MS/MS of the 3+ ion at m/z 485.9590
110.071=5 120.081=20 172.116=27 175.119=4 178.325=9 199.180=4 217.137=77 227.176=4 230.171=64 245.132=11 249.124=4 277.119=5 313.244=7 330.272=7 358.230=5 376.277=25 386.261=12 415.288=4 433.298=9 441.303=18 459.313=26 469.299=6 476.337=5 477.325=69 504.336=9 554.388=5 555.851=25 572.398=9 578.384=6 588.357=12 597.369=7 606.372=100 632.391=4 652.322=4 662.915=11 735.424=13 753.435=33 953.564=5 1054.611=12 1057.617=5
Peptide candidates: {"MLTK(tmt)FETK(tmt)": "99%"}
Mods: a TMT 6/10/11-plex tag on K4 and a TMT 6/10/11-plex tag on K8 | Bonds covered: 7 of 7 | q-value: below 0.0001 | From protein: Coatomer subunit alpha (COPA, P53621) | Location: 1-8 | Species: Homo sapiens | Measured neutral mass: 1454.855 Da | Residues whose order the peaks leave open: none
Peak labels: 120.081 = immonium F, 217.137 = a2, 230.171 = intact tag, 245.132 = b2, 249.124 = FE-CO internal, 277.119 = FE internal, 376.277 = y1, 459.313 = y2-H2O, 477.325 = y2, 554.388 = LTK(tmt)-H2O internal, 555.851 = y5^2+, 572.398 = LTK(tmt) internal, 588.357 = y3-H2O, 597.369 = y6-H2O^2+, 606.372 = y3, 662.915 = y7^2+, 735.424 = y4-H2O, 753.435 = y4

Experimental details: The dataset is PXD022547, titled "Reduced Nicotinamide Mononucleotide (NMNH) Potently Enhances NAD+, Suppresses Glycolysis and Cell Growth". Derived from Homo sapiens. Recorded for this sample: material: cultured cells. The proteins had been digested by trypsin. Mass spectrometer: Orbitrap Fusion Lumos. Fragmentation method: HCD.